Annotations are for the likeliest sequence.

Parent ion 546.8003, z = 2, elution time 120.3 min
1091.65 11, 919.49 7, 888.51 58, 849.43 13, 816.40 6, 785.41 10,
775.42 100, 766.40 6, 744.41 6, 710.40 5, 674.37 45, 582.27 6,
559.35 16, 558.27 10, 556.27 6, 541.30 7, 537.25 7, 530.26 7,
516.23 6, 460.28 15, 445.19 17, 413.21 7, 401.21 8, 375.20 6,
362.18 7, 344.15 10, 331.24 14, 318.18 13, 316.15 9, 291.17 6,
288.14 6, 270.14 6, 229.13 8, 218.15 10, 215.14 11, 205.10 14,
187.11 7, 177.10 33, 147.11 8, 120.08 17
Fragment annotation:
- 120.08: Imm-F
- 177.10: a2
- 205.10: b2
- 218.15: y2
- 316.15: int. TDV
- 318.18: b3
- 331.24: y3
- 401.21: b4-H2O
- 460.28: y4
- 559.35: y5
- 674.37: y6
- 775.42: y7
- 888.51: y8
First choice: GFLTDVEIAK
Match probability: 0.99
Other contenders: -
Modifications: none
Chemical formula: C50H81N11O16
Monoisotopic mass: 1091.5863 Da
Error: -0.2 ppm
Bonds covered: 7 of 9
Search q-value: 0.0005
Measured neutral mass: 1091.586 Da

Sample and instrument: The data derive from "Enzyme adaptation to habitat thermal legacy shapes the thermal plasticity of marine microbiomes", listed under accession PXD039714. Digestion: trypsin. The instrument in this experiment was TripleTOF 5600.